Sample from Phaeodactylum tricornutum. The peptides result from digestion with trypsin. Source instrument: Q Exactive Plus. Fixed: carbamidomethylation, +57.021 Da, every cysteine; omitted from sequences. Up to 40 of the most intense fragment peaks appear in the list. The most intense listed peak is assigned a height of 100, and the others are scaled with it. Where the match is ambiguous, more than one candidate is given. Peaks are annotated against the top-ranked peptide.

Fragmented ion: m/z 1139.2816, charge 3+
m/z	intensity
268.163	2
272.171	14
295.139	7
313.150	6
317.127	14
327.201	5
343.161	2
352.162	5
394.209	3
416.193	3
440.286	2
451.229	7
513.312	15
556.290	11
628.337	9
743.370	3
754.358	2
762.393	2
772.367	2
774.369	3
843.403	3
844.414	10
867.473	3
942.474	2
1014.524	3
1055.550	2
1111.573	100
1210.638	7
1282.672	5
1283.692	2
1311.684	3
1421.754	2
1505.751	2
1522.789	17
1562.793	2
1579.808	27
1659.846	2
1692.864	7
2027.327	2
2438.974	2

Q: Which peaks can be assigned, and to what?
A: 268.163: int(IGP), 272.171: y2, 295.139: int(PNT-18), 313.150: int(PNT), 317.127: b3, 327.201: int(VLN), 343.161: int(VGAD), 416.193: b4, 440.286: int(VLNL), 513.312: y4, 556.290: y10^2, 628.337: y5, 743.370: y6, 754.358: b8-18, 772.367: b8, 843.403: b9, 844.414: y7, 942.474: b10, 1014.524: y9, 1055.550: b11, 1111.573: y10, 1210.638: y11, 1282.672: b13, 1311.684: y12, 1505.751: y14-17, 1522.789: y14, 1562.793: y15-17, 1579.808: y15, 1692.864: y16

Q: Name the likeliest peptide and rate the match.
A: GCVVGADIAVLNLVITQIGPNTVPGLTDDQIPR
Posterior probability: 0.99

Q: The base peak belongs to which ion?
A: m/z 1111.573 corresponds to y10, i.e. the last 10 residues (PGLTDDQIPR), charge 1+.

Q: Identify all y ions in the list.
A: y2, y4, y5, y6, y7, y9, y10, y11, y12, y14, y15 and y16.